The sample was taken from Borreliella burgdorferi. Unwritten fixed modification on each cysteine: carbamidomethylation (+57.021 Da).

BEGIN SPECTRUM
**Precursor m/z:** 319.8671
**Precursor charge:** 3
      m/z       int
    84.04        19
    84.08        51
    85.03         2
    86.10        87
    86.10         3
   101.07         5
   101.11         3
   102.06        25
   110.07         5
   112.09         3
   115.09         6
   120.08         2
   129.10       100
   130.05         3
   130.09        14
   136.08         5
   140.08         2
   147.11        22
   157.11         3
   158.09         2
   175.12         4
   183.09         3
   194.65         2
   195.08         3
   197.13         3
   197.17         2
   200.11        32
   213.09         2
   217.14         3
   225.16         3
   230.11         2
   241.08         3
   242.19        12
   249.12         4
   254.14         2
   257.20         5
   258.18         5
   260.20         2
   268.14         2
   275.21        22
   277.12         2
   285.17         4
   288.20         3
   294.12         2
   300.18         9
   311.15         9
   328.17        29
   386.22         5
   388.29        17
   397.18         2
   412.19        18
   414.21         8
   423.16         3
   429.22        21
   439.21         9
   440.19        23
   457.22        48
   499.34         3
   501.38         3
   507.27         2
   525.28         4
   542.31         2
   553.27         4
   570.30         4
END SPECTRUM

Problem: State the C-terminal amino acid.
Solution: Lysine, symbol K.

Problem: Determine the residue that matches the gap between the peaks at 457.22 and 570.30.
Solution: The gap is 113.08, which matches leucine or isoleucine (L/I), residue mass 113.08.

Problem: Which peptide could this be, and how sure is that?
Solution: [+42.0106]-E[-18.0106]RFILKK 0.98

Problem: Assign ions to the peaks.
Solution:
84.08: immonium K-17
86.10: immonium L/I
101.11: immonium K
112.09: immonium R-17
120.08: immonium F
129.10: y1-18
130.09: y1-17
147.11: y1
194.65: y3^2
257.20: y2-18
258.18: y2-17
275.21: y2
388.29: y3
429.22: a3
439.21: b3-18
440.19: b3-17
457.22: b3
501.38: y4
542.31: a4
553.27: b4-17
570.30: b4

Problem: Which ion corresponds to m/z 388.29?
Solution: mz=388.29; ion=y3; description=the last 3 residues (LKK), charge 1+